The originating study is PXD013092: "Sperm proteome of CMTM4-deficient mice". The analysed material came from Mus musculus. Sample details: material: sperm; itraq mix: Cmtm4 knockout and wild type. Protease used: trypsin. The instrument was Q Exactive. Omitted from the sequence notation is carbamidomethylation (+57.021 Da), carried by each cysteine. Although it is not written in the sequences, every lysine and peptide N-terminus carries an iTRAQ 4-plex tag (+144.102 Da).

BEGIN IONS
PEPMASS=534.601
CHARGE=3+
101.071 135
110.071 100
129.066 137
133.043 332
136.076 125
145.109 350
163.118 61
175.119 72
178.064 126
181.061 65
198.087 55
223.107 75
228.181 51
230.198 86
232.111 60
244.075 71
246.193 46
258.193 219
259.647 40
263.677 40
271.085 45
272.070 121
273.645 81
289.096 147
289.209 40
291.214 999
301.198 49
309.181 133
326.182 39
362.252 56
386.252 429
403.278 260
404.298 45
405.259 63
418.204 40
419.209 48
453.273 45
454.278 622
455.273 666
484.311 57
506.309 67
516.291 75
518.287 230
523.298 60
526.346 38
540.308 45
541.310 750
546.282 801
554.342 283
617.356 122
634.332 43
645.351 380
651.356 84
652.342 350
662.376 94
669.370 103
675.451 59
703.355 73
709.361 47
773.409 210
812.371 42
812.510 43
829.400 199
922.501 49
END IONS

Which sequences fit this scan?
LQCVQCQSYK [90%]

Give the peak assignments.
- y1, 291.214
- b3, 546.282
- y3, 541.310
- y2, 454.278
- b2, 386.252
- b4, 645.351
- intact tag, 145.109
- y4-NH3, 652.342
- imm(C(cam)), 133.043
- a3, 518.287
- b1, 258.193
- b5, 773.409
- y5, 829.400
- QC internal, 289.096
- imm(Q), 101.071
- imm(Y), 136.076
- a4, 617.356
- y4, 669.370
- a1, 230.198
- y4-H2O, 651.356
- y3-H2O, 523.298
- y5-NH3, 812.371
- y4-H2O^2, 326.182

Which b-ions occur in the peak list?
b1, b2, b3, b4 and b5.

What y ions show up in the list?
y1, y2, y3, y4 and y5.